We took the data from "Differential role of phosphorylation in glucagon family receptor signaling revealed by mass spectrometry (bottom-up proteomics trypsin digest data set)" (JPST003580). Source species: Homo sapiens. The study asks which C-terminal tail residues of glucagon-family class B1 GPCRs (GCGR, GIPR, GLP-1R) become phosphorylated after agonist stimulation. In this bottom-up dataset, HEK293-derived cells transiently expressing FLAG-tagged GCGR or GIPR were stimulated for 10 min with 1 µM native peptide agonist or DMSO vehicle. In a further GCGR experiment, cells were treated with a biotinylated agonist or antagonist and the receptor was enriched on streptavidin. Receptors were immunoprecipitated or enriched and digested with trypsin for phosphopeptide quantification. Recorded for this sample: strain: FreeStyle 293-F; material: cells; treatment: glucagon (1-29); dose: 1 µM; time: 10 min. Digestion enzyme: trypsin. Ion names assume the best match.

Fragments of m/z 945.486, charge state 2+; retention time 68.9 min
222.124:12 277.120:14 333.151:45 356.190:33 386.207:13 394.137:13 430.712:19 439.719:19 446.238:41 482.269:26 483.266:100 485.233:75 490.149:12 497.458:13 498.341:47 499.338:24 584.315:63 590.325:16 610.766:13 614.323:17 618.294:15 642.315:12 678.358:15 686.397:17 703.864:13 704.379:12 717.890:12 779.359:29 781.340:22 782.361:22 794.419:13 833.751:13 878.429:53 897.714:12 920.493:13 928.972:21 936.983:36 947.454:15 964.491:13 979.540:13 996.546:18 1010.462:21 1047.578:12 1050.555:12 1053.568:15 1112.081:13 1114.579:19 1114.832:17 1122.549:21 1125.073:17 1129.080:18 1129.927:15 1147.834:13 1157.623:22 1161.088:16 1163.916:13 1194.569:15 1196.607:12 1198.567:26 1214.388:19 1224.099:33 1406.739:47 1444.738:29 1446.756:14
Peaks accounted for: b2 at 333.15 | b3 at 446.24 | y4 at 483.27 | y5 at 584.32 | b5 at 618.29 | b6 at 781.34 | precursor-NH3^2 at 936.98 | y9 at 996.55 | b9 at 1122.55 | y13 at 1444.74
Peptide call: (cam)-FQIGDYLDIAITPPNR (75%)
Observed mass: 1888.957 Da